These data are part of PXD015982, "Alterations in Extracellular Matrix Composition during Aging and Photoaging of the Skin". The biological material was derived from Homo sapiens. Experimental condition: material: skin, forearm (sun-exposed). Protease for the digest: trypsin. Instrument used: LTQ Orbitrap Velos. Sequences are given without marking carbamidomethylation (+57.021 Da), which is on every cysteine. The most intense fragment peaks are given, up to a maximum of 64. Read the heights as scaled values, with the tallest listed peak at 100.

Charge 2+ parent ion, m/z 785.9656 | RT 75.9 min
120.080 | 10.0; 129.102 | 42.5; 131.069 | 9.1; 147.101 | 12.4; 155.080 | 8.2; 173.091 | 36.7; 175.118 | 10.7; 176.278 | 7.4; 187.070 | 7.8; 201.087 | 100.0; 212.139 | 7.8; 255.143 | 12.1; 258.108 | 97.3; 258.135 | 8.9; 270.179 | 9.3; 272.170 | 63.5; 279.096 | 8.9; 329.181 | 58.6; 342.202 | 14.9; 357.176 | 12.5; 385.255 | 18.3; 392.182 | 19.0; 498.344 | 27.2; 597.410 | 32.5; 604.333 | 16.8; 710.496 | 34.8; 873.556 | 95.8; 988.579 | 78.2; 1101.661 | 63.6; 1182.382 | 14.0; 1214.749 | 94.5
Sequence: AEGVLLDYLVLLPR, confident
Modifications: none
Formula: C74H123N17O20
Calculated mass: 1569.9130 Da
Share of listed intensity explained: 87%
Cleavages seen: 12 of 13
Protein's organism: Homo sapiens
Order not fixed by the main ion series: A1-E2
Marked peaks: 175.118 -> y1 | 272.170 -> y2 | 385.255 -> y3 | 498.344 -> y4 | 597.410 -> y5 | 710.496 -> y6 | 873.556 -> y7 | 988.579 -> y8 | 1101.661 -> y9 | 1214.749 -> y10 | 201.087 -> b2 | 258.108 -> b3 | 357.176 -> b4 | 255.143 -> y2-NH3 | 173.091 -> a2 | 329.181 -> a4 | 187.070 -> EG internal | 270.179 -> GVL internal | 279.096 -> DY internal | 342.202 -> LLD internal | 392.182 -> LDY internal